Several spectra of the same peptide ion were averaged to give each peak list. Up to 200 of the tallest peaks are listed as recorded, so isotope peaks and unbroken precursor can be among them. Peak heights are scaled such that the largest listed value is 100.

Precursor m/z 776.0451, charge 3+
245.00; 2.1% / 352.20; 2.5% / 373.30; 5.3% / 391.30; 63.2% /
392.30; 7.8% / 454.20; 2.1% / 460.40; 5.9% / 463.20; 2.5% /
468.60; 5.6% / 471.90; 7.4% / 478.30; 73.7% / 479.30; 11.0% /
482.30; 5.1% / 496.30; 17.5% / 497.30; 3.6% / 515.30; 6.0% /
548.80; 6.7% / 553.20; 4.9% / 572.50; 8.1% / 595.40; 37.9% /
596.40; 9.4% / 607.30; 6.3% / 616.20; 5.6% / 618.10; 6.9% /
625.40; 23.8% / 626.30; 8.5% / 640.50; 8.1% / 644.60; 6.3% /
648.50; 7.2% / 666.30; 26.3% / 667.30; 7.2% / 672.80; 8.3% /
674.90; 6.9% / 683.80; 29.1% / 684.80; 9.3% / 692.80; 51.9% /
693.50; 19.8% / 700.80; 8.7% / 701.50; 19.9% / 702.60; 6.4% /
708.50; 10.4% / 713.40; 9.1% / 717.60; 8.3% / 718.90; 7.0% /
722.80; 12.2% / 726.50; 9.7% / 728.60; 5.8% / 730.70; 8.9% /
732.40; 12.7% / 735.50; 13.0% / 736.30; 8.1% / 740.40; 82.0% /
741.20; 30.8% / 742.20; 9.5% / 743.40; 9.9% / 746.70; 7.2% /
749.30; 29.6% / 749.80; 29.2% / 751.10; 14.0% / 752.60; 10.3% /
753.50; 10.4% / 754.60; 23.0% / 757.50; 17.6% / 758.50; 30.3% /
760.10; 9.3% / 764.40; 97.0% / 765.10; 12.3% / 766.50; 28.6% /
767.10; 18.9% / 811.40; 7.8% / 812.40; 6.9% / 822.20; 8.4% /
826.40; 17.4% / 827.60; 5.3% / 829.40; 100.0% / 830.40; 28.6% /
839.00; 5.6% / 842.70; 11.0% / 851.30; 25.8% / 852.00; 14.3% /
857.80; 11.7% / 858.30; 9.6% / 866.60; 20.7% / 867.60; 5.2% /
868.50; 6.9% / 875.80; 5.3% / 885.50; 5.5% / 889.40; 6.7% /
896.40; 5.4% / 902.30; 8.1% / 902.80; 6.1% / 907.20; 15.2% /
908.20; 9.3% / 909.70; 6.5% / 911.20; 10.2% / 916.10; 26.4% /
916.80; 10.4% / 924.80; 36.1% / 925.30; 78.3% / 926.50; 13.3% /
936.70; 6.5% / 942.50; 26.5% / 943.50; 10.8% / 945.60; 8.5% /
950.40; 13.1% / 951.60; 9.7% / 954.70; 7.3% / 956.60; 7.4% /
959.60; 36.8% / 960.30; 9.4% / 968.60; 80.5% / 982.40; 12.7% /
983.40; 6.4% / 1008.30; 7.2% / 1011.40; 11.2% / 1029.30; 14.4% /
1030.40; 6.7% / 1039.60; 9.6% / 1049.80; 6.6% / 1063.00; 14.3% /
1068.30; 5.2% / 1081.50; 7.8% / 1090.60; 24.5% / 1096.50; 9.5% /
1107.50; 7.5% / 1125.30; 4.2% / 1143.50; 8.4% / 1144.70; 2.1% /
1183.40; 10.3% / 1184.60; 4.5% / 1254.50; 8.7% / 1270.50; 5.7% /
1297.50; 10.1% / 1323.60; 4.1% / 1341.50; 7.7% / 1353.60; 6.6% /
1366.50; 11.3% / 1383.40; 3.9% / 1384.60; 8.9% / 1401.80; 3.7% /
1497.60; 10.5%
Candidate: LPDAVVAC[+57.0215]VGGGSNSIGM[+15.9949]FSPFK (high)
Modifications: carbamidomethylation on C8 and oxidation on M18 | Calculated mass: 2325.1133 Da | Intensity explained: 48% | Order not fixed by the main ion series: L1-V5, A7-C8, G17-M18, P21-F22
Matched peaks: 391.30: y3, 478.30: y4, 625.40: y5, 829.40: y7, 942.50: y8, 471.90: y8++, 515.30: y9++, 1143.50: y10, 572.50: y10++, 672.80: y13++, 1401.80: y14, 701.50: y14++, 751.10: y15++, 866.60: y17++, 496.30: b5, 595.40: b6, 826.40: b8, 1039.60: b11, 1096.50: b12, 548.80: b12++, 692.80: b15++, 749.30: b16++, 925.30: b19++, 968.60: b20++, 1090.60: b22++, 373.30: y3-H2O, 811.40: y7-H2O, 640.50: b14-H2O++, 740.40: b16-H2O++, 959.60: b20-H2O++, 1081.50: b22-H2O++, 916.10: y18++ or b19-H2O++, 1384.60: b15 or y14-NH3, 392.30: y3 isotope, 479.30: y4 isotope, 497.30: b5 isotope, 596.40: b6 isotope, 626.30: y5 isotope, 827.60: b8 isotope, 830.40: y7 isotope, 943.50: y8 isotope, 1144.70: y10 isotope

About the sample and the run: The biological source of the sample is Schizosaccharomyces pombe. Precursors were fragmented using CID. Fragments were measured at unit resolution, so match them within 0.5 m/z.